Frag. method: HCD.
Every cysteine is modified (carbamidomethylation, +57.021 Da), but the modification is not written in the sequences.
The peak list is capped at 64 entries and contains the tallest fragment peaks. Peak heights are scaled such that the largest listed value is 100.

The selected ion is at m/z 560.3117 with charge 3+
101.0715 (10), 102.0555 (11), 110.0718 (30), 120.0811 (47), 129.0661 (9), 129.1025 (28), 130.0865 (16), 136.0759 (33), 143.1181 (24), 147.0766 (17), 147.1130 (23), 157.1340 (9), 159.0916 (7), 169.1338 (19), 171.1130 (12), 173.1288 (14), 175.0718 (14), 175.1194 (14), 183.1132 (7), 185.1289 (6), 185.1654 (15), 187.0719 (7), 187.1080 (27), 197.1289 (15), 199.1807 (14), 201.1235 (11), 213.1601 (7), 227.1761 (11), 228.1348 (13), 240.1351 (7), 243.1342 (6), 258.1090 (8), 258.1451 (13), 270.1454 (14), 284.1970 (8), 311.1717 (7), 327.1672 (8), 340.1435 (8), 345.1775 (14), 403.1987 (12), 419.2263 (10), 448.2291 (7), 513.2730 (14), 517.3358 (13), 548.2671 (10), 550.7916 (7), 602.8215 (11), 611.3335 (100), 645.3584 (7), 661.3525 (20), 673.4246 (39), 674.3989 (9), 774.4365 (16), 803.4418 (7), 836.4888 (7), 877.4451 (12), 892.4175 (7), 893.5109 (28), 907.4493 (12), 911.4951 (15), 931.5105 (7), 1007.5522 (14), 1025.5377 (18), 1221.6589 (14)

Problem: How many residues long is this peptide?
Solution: Its length is 16 residues.

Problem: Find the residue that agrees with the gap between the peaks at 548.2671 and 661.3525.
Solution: Between the peaks lies a gap of 113.0854, matching leucine or isoleucine (L/I), for which the residue mass is 113.0841.

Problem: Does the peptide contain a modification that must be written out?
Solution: No.

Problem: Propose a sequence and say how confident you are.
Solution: SSLGIPVNHLIEGSQK - near certain

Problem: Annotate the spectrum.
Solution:
147.1130: y1
419.2263: y4
548.2671: y5
661.3525: y6
774.4365: y7
911.4951: y8
1025.5377: y9
513.2730: y9^2+
1221.6589: y11
611.3335: y11^2+
175.0718: b2
345.1775: b4
129.1025: y1-H2O
130.0865: y1-NH3
258.1451: y2-NH3
602.8215: y11-NH3^2+
270.1454: b3-H2O
327.1672: b4-H2O
147.0766: a2
284.1970: internal-LGI
311.1717: internal-PVN
448.2291: internal-PVNH
674.3989: internal-PVNHLI
101.0715: immonium Q
102.0555: immonium E
110.0718: immonium H

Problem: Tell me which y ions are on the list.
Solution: y1, y4, y5, y6, y7, y8, y9 and y11.

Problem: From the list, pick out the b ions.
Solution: b2 and b4.

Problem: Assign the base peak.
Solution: m/z 611.3335 is assigned as y11^2+, that is, the last 11 residues (PVNHLIEGSQK), charge 2+.

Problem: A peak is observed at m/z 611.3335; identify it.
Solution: m/z 611.3335 is due to y11^2+, that is, the last 11 residues (PVNHLIEGSQK), charge 2+.